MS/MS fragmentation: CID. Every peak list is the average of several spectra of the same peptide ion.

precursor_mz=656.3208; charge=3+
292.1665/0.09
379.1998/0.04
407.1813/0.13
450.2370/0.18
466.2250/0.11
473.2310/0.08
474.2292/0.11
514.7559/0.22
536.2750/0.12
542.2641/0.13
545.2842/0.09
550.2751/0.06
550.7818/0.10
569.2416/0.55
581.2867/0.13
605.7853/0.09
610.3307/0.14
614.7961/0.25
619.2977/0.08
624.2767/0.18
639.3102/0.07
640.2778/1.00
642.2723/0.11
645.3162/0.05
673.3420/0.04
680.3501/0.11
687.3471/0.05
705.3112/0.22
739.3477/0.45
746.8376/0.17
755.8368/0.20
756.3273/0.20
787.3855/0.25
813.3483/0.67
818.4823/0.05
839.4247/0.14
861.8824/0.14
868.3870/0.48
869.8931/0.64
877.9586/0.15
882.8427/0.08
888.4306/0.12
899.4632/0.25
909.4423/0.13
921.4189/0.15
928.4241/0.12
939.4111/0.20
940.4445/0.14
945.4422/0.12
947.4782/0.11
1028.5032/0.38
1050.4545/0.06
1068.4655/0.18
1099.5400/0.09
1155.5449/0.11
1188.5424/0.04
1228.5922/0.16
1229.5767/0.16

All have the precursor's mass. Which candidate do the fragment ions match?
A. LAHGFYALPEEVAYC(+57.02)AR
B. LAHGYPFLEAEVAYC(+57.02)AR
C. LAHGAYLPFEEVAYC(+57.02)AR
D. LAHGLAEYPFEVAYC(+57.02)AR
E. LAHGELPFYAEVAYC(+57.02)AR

(B)
How many b and y ions match? 9 for A, 17 for B, 10 for C, 9 for D and 12 for E.

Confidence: very high, 99%
Annotated peaks:
379.1998,b4
450.2370,b8++
514.7559,b9++
542.2641,b5
550.2751,b10++
569.2416,y4
605.7853,b11-H2O++
614.7961,b11++
639.3102,b6
640.2778,y5
739.3477,y6
868.3870,y7
899.4632,b8
921.4189,y8-H2O
939.4111,y8
1028.5032,b9
1050.4545,y9-H2O
1068.4655,y9
1099.5400,b10
1228.5922,b11
1229.5767,b11 isotope